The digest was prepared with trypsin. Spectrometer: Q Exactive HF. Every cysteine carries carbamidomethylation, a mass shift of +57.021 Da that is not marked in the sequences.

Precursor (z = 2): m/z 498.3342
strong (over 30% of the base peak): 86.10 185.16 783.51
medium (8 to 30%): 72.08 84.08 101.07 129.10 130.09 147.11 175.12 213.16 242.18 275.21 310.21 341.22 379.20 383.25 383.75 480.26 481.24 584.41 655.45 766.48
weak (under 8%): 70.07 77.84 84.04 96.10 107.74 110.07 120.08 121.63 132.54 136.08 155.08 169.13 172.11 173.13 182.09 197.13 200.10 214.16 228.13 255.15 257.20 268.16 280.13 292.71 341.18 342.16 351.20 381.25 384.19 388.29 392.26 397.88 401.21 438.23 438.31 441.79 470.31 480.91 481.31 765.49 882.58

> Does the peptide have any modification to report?
No reportable modification.

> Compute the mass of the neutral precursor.
994.654 Da, where the mass equals 2 times (m/z − 1.00728).

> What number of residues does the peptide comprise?
It contains 9 residues.

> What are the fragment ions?
147.11: y(1)
275.21: y(2)
388.29: y(3)
584.41: y(5)
292.71: y(5)++
655.45: y(6)
783.51: y(7)
392.26: y(7)++
882.58: y(8)
441.79: y(8)++
213.16: b(2)
341.22: b(3)
129.10: y(1)-H2O
130.09: y(1)-NH3
257.20: y(2)-H2O
766.48: y(7)-NH3
383.75: y(7)-NH3++
185.16: a(2)
169.13: int(PV-CO)
172.11: int(QA-CO)
197.13: int(PV)
200.10: int(QA)
228.13: int(VQ)
242.18: int(LK)
268.16: int(APV)
310.21: int(PVL)
381.25: int(APVL)
438.31: int(PVLK)
70.07: P immonium
72.08: V immonium
84.04: Q-NH3 immonium
84.08: K-NH3 immonium
86.10: L/I immonium
101.07: Q immonium

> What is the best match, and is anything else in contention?
  LVQAPVLKK, very strong

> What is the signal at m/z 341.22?
m/z 341.22 = b(3); the first 3 residues (LVQ), charge 1+.

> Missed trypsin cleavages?
1 left uncut: after K8.

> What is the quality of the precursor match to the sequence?
Calculated m/z: 498.3342; error: -0.1 ppm.